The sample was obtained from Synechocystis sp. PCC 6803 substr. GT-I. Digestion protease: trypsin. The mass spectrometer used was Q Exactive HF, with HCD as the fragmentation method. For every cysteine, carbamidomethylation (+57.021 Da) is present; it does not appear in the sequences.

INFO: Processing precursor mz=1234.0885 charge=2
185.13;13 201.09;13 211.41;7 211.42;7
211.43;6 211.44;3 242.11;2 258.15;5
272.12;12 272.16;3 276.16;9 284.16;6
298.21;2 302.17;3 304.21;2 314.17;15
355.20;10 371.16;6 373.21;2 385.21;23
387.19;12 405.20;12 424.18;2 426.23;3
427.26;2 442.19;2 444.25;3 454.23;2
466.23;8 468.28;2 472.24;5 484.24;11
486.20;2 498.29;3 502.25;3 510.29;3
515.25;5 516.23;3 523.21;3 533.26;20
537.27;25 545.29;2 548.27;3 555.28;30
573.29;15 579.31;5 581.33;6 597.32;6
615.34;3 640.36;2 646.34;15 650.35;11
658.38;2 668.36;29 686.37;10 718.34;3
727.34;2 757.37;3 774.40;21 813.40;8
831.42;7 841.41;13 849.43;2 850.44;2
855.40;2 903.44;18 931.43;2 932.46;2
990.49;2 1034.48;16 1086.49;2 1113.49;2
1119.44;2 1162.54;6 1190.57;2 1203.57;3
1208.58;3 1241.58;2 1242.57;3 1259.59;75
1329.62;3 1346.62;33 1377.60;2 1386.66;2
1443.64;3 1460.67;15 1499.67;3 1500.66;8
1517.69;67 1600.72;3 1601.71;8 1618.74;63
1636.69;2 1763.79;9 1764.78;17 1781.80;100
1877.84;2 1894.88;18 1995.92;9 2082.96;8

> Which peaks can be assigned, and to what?
185.13 b2; 201.09 internal AE; 258.15 y2-H2O; 272.12 internal AEA; 276.16 y2; 284.16 internal STI-H2O; 302.17 internal STI; 314.17 b3; 373.21 internal ASTI; 385.21 b4; 387.19 y3-H2O; 405.20 y3; 444.25 a5; 454.23 b5-H2O; 472.24 b5; 486.20 internal PQME; 515.25 y4-H2O; 516.23 y4-NH3; 533.26 y4; 545.29 a6; 555.28 b6-H2O; 573.29 b6; 646.34 y5; 658.38 a7; 668.36 b7-H2O; 686.37 b7; 727.34 internal PQMEQL; 757.37 y6-NH3; 774.40 y6; 831.42 b8-H2O; 849.43 b8; 903.44 y7; 932.46 b9-H2O; 1034.48 y8; 1162.54 y9; 1190.57 b12-H2O; 1208.58 b12; 1241.58 y10-H2O; 1242.57 y10-NH3; 1259.59 y10; 1346.62 y11; 1443.64 y12-NH3; 1460.67 y12; 1499.67 y13-H2O; 1500.66 y13-NH3; 1517.69 y13; 1600.72 y14-H2O; 1601.71 y14-NH3; 1618.74 y14; 1763.79 y15-H2O; 1764.78 y15-NH3; 1781.80 y15; 1894.88 y16; 1995.92 y17; 2082.96 y18

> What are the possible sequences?
1) LAEASTIYTGNSPQMEQLQEEK	very strong, 99%

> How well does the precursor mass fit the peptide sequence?
Error +1.6 ppm vs. calculated m/z 1234.0865.

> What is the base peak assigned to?
m/z 1781.80 corresponds to y15, i.e. the last 15 residues (YTGNSPQMEQLQEEK), charge 1+.

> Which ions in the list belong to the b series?
b2, b3, b4, b5, b6, b7, b8 and b12.